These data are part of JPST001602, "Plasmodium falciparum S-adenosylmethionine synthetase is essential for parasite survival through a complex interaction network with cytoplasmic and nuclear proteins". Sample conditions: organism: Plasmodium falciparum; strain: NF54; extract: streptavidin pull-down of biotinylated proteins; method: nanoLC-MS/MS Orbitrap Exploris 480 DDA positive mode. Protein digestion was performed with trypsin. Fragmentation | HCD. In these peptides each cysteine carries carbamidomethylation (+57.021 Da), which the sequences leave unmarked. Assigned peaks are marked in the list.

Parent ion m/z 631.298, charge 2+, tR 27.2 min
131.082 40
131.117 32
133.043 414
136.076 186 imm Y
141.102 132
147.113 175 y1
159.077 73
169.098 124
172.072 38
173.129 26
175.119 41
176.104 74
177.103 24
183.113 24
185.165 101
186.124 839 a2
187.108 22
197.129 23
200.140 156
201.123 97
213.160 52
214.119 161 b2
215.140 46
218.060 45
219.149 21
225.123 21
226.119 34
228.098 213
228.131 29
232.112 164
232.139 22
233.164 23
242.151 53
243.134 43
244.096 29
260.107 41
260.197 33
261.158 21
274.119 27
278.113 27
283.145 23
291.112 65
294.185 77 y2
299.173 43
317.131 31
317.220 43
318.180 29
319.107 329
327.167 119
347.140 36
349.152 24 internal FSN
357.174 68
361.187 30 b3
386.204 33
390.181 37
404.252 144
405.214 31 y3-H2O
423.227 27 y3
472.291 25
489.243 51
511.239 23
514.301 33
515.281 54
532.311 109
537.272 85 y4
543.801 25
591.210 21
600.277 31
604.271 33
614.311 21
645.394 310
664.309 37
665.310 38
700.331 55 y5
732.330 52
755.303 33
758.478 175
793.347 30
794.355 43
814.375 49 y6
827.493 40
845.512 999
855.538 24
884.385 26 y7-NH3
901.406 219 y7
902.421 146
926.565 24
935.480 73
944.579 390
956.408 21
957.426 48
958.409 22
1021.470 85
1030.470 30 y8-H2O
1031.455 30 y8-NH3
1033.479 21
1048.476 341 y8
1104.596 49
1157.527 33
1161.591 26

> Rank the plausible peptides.
NVFSNYNEFK
Match confidence: 0.99
Likely co-fragmented peptide: TGCVSIIQSGLK [z=2] - 159.08 b2, 260.20 y2, 317.22 y3, 319.11 b3, 404.25 y4, 532.31 y5, 645.39 y6, 758.48 y7, 845.51 y8, 944.58 y9